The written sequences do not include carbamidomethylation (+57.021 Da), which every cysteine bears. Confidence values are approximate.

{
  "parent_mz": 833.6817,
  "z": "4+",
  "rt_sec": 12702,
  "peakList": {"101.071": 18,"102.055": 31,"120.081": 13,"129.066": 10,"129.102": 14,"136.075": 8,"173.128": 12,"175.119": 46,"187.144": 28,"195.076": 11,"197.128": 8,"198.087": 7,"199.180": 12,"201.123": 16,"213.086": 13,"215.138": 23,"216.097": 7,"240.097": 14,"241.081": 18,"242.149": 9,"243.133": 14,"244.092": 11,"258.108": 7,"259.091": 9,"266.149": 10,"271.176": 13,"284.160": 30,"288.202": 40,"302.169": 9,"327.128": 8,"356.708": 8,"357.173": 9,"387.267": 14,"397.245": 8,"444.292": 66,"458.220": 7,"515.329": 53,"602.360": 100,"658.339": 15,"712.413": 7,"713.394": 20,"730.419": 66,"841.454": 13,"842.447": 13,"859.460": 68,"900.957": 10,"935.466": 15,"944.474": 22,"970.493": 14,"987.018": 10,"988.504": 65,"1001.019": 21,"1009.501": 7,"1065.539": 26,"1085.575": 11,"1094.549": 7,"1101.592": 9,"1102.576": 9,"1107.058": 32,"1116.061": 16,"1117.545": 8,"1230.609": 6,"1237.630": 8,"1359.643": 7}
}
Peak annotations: y6 (602.360), y8 (859.460), y4 (444.292), y7 (730.419), y9 (988.504), y5 (515.329), y1 (175.119), y2 (288.202), b20-H2O++ (1107.058), E immonium (102.055), b3-H2O (284.160), internal-TL-CO (187.144), b19++ (1065.539), internal-TL (215.138), b17++ (944.474), b18++ (1001.019), y7-NH3 (713.394), internal-EE-H2O (241.081), Q immonium (101.071), b20++ (1116.061), b2 (201.123), b6 (658.339), b17-H2O++ (935.466), y9-H2O (970.493), internal-EQ-H2O (240.097), internal-LE (243.133), y3 (387.267), y8-H2O (841.454), y2-NH3 (271.176), F immonium (120.081), a2 (173.128), b10 (1085.575), internal-QD (244.092), internal-AG (129.066), b16++ (900.957), y10 (1101.592), internal-EE (259.091), b3 (302.169), internal-LQ (242.149), internal-LQD (357.173), y7-H2O++ (356.708), internal-TL-H2O (197.128), b4-H2O (397.245), internal-QS (216.097), internal-EQ (258.108), internal-TLQD (458.220), y7-H2O (712.413), internal-QS-H2O (198.087)
Likeliest peptide: LSTLQDIAKDFPRGEESLETLEEQSAGVIR (99%)
Modifications: none
Formula: C143H235N39O52
Mass error: +1.0 ppm
Share of listed intensity explained: 88%
Protein: Nesprin-3 (SYNE3, Q6ZMZ3)
Residues: 259-288
Species: Homo sapiens

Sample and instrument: The sample analysed here came from Homo sapiens. Sample conditions: material: peripheral blood mononuclear cells; treatment: inflammatory stimulation plus dexamethasone; extract: nuclear proteins; method: Q Exactive LC-MS/MS. The protein sample was treated with trypsin for digestion. Peptide fragmentation: HCD.